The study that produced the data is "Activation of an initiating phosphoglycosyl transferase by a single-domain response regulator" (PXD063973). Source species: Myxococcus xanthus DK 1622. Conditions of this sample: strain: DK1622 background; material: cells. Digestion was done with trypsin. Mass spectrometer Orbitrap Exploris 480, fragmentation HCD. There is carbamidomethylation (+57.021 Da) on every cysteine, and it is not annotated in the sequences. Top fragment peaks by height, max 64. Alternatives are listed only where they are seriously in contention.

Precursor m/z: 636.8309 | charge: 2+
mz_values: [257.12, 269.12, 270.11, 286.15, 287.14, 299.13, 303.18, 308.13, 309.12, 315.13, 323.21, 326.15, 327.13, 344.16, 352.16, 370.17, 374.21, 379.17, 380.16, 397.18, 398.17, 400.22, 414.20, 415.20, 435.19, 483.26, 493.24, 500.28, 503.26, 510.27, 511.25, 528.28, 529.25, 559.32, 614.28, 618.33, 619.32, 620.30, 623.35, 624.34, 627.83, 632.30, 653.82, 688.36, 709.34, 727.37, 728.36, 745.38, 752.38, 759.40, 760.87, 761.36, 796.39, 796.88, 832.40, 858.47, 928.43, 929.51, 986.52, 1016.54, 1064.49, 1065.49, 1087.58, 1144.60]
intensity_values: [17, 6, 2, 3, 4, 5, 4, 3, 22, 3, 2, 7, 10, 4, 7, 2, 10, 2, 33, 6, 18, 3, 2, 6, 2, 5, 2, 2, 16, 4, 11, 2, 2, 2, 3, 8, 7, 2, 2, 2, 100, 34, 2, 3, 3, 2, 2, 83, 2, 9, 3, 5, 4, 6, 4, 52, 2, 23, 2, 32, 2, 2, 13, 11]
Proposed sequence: QGASAILEEAQR - 0.99
Modifications: none; Monoisotopic mass: 1271.6470 Da; Precursor error: +0.2 ppm; Matched intensity: 74%; Bonds covered: 10 of 11; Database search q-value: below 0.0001; Taxon: Myxococcus xanthus; Precursor neutral mass: 1271.647 Da; Order not fixed by the main ion series: Q11-R12
Peak assignments: [(303.18, "y(2)"), (374.21, "y(3)"), (503.26, "y(4)"), (632.30, "y(5)"), (745.38, "y(6)"), (858.47, "y(7)"), (929.51, "y(8)"), (1016.54, "y(9)"), (1087.58, "y(10)"), (1144.60, "y(11)"), (257.12, "b(3)"), (344.16, "b(4)"), (415.20, "b(5)"), (528.28, "b(6)"), (614.28, "y(5)-18"), (727.37, "y(6)-18"), (728.36, "y(6)-17"), (326.15, "b(4)-18"), (327.13, "b(4)-17"), (397.18, "b(5)-18"), (398.17, "b(5)-17"), (510.27, "b(6)-18"), (511.25, "b(6)-17"), (623.35, "b(7)-18"), (624.34, "b(7)-17"), (500.28, "a(6)"), (627.83, "precursor-18^2"), (287.14, "int(GASA)")]